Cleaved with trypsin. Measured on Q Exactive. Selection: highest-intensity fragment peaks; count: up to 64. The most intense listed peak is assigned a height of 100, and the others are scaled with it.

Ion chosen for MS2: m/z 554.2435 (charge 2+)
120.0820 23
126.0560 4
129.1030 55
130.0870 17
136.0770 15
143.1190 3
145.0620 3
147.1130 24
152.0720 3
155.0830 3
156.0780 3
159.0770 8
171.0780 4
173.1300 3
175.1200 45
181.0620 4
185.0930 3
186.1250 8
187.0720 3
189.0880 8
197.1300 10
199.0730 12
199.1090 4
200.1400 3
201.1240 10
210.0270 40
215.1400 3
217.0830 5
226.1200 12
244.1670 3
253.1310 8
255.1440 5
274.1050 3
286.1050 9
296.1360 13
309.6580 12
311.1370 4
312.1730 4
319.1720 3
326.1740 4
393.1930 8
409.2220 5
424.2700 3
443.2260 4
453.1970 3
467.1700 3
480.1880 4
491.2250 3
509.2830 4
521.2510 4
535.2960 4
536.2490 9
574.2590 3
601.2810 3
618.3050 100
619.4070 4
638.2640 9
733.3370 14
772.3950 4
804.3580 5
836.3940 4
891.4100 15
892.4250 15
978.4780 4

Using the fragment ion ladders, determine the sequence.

Precursor m/z 554.2435, charge 2+, neutral mass 1106.472 Da.

y ions in order from the C-terminus, measured from water plus a proton (19.018):
y1 175.1200: +156.1022 = R
y3 393.1930: +218.0730 = maybe A + M(+15.99), or M + S; order not shown
y4 521.2510: +128.0580 = Q
y5 618.3050: +97.0540 = P
y6 733.3370: +115.0320 = D
y7 804.3580: +71.0210 = A
y8 891.4100: +87.0520 = S
Subtracting the last y ion from MH+: 216.07 = maybe D + T, or E + S; order not shown

Putting the steps together: (216.07 Da)SADPQ(218.0730 Da)R. This is not a full sequence.

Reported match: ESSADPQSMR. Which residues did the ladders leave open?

216.07: ES, 216.075 by calculation
218.0730: SM, 218.073 by calculation
The whole peptide comes to 1106.466 Da, against 1106.472 measured.

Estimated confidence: 99%
Ion assignments:
- 175.12: y1
- 393.19: y3
- 521.25: y4
- 618.31: y5
- 309.66: y5^2
- 733.34: y6
- 804.36: y7
- 891.41: y8
- 217.08: b2
- 601.28: y5-17
- 199.07: b2-18
- 286.11: b3-18
- 189.09: a2
- 274.11: int SAD